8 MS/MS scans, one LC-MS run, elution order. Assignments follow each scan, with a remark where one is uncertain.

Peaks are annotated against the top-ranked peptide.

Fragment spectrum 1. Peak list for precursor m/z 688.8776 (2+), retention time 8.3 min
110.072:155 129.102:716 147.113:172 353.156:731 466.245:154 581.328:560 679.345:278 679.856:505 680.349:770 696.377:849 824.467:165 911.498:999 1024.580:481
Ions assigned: immonium H 110.072, b3 353.156, b4 466.245, y10^2 581.328, y6-NH3 679.345, prec-H2O^2 679.856, prec-NH3^2 680.349, y6 696.377, y7 824.467, y8 911.498, y9 1024.580
Ranking:
#1 NTHISKPHSTVR (strong)
Modifications: none | Bonds covered: 5 of 11

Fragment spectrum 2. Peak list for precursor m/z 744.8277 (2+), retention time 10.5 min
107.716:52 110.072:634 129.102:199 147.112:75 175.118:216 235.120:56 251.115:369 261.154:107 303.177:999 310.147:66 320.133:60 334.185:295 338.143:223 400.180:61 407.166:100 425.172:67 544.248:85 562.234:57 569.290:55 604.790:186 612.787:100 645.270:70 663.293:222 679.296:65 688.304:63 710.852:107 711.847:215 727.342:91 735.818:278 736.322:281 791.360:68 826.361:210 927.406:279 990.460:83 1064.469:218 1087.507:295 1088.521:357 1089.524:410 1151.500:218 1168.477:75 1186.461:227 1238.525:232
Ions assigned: immonium H 110.072, y1 175.118, b2 251.115, y2 303.177, a3 310.147, b3-H2O 320.133, b3 338.143, b4-H2O 407.166, b4 425.172, b5 562.234, b6-H2O 645.270, b6 663.293, y12-H2O^2 679.296, y12^2 688.304, prec-H2O^2 735.818, prec-NH3^2 736.322, b7 826.361, y8 927.406, y9 1064.469, y10 1151.500, b11-H2O 1168.477, b11 1186.461, y11 1238.525
Ranking:
#1 (ac)-AHSSHTYGSTDQR (very strong)
Modifications: acetylation on the N-terminus | Bonds covered: 9 of 12

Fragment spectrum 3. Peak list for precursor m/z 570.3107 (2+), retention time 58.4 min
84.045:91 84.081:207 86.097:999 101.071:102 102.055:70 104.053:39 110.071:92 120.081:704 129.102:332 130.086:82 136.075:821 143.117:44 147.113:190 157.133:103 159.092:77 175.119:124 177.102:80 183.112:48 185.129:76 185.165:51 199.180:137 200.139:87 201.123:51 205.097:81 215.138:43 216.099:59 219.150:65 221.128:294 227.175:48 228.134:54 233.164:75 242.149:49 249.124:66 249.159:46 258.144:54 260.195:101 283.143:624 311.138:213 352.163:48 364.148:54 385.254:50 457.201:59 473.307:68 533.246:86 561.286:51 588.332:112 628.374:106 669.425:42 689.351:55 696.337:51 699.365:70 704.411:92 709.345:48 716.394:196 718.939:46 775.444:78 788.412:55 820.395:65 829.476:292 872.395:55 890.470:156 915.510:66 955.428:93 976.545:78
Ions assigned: immonium Q-NH3 84.045, immonium K-NH3 84.081, immonium L/I 86.097, immonium Q 101.071, immonium F 120.081, y1-H2O 129.102, y1-NH3 130.086, immonium Y 136.075, y1 147.113, int IQ 242.149, y2 260.195, a2 283.143, b2 311.138, int QDNV 457.201, y4 473.307, y5 588.332, y6-NH3 699.365, y6 716.394, y7 829.476, y8 976.545
Ranking:
#1 YFIQDNVLK (very strong)
Modifications: none | Bonds covered: 7 of 8

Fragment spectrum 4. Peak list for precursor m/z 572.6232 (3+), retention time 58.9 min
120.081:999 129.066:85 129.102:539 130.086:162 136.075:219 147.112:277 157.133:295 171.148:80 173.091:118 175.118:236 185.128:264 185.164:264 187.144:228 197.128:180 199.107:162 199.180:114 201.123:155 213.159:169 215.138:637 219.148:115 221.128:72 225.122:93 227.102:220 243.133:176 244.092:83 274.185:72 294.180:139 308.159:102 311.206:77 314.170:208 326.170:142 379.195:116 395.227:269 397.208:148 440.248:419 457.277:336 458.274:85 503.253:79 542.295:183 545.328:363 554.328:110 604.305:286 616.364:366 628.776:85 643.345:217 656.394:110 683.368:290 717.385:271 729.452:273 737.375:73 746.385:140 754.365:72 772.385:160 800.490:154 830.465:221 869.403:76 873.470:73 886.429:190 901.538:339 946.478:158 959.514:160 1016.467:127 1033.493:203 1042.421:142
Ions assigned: immonium F 120.081, y1-H2O 129.102, y1-NH3 130.086, y1 147.112, y2 294.180, y3 395.227, b4-NH3 440.248, b4 457.277, y4 542.295, b5 554.328, y5 643.345, b6 683.368, y6 772.385, y7-NH3 869.403, y7 886.429, y8-NH3 1016.467, y8 1033.493
Ranking:
#1 KTLNPEFNETFTFK (strong)
Modifications: none | Bonds covered: 10 of 13

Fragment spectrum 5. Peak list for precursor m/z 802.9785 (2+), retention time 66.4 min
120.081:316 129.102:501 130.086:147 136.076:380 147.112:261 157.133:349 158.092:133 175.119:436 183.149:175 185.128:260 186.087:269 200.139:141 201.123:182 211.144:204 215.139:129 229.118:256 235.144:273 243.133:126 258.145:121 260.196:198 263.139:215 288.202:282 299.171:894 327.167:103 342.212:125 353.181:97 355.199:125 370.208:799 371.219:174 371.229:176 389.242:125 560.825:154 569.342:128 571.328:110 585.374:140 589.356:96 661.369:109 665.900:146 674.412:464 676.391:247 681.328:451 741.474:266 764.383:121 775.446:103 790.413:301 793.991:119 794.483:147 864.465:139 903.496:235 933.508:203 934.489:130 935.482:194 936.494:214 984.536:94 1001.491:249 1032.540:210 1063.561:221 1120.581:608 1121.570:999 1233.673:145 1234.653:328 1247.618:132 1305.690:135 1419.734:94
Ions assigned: y1-NH3 158.092, y1 175.119, b3 258.145, b4 355.199, y10-NH3^2 560.825, y10^2 569.342, y5 585.374, y12-NH3^2 665.900, y12^2 674.412, y6 741.474
Ranking:
#1 SGIPLPLADRPIISR (strong)
Modifications: none | Bonds covered: 6 of 14
Looks chimeric with: AINALGQC(cam)VSSIELK [z=2] - y1 147.112, b2 185.128, y2 260.196, b3 299.171, b4 370.208, y3 389.242, y5 589.356, y6 676.391

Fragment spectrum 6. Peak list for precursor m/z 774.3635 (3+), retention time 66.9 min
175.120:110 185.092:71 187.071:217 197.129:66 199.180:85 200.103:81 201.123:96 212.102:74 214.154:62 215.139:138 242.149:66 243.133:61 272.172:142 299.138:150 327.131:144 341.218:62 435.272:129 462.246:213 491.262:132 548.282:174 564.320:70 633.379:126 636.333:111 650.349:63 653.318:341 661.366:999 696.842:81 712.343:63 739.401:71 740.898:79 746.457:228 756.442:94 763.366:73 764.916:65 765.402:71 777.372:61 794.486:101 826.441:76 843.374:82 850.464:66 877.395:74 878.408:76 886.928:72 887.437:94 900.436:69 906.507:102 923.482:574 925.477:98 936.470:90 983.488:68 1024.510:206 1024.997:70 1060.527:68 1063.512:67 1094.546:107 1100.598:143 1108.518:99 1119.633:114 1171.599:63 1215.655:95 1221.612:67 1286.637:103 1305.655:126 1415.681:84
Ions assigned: b2 187.071, y8^2 462.246, y19^3 712.343, y6 739.401, y7 826.441, y8 923.482, y18^2 1024.510, y10 1171.599, y11 1286.637, y12 1415.681
Ranking:
#1 GESPTSFTVEDFTPSYVDSKK (strong)
Modifications: none | Bonds covered: 8 of 20

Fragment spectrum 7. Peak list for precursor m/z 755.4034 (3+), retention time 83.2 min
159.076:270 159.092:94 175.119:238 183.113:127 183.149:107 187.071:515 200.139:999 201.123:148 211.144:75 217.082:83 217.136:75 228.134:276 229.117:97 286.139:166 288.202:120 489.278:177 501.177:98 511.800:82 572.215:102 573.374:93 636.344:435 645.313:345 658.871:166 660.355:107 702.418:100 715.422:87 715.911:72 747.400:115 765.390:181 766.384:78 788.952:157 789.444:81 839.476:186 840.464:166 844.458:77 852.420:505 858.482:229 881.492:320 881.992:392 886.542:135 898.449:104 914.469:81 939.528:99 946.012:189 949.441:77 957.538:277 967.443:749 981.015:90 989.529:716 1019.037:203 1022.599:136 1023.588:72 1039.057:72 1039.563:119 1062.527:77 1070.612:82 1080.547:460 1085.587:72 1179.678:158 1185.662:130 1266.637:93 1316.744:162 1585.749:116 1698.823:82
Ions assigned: y1 175.119, a2 200.139, b2 228.134, int LGD 286.139, y2 288.202, y4 489.278, y5 636.344, y6 765.390, y7 852.420, y8-H2O 949.441, y8 967.443, y18^2 1019.037, y9-H2O 1062.527, b10 1085.587, y11 1266.637, y14 1585.749, y15 1698.823
Ranking:
#1 NIPIKLGDFSVIDSEFSNIR (very strong)
Modifications: none | Bonds covered: 12 of 19

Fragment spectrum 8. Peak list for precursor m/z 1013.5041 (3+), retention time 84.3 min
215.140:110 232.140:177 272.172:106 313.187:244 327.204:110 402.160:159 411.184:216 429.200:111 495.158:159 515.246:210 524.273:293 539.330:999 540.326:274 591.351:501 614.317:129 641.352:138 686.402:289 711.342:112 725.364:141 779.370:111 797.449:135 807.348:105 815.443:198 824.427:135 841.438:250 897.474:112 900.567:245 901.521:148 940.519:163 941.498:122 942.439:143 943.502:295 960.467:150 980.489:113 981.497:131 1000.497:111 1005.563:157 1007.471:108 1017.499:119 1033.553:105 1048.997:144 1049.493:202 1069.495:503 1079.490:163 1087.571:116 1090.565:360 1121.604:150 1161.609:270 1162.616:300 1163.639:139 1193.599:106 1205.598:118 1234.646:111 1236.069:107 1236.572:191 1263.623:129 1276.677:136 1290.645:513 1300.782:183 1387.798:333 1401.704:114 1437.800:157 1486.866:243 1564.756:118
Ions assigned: y6 779.370, b9 901.521, y7 942.439, b19^2 980.489, y18^2 1069.495, y8 1079.490, y21^2 1236.069, y21^2 iso1 1236.572, y10 1263.623
Ranking:
#1 KIAAAIFGEPPTSSFEEALHYFEQAER (weak)

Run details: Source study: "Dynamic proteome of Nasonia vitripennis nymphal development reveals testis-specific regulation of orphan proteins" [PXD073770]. The material is from Nasonia vitripennis. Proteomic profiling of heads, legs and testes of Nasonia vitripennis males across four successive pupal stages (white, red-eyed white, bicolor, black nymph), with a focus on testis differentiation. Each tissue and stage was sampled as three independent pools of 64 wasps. Protease used: trypsin. The measurements were made on Q Exactive HF.